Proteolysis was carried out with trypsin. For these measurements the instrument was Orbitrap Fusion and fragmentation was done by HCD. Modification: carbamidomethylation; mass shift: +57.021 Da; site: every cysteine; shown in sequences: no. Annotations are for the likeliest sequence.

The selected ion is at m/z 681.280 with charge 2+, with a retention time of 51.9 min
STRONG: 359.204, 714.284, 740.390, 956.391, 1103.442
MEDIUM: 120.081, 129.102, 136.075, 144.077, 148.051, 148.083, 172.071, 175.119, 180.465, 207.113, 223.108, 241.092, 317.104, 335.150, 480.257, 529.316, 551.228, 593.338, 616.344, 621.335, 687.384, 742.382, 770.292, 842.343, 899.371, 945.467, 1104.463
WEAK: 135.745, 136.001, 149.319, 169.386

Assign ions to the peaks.
- 956.391: y8
- 1103.442: y9
- 714.284: y5
- 899.371: y7
- 551.228: y4
- 241.092: b3-H2O
- 120.081: immonium F
- 175.119: y1
- 172.071: b2
- 335.150: y2
- 842.343: y6
- 136.075: immonium Y
- 144.077: a2

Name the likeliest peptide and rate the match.
NGSFGGQYSECR (prob. 0.99)

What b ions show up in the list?
b2.

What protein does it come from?
A-kinase anchor protein 8 (AKAP8, O43823), residues 163 to 174.

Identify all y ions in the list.
y1, y2, y4, y5, y6, y7, y8 and y9.

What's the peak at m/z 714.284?
At m/z 714.284 the ion is y5, which denotes the last 5 residues (YSECR), charge 1+.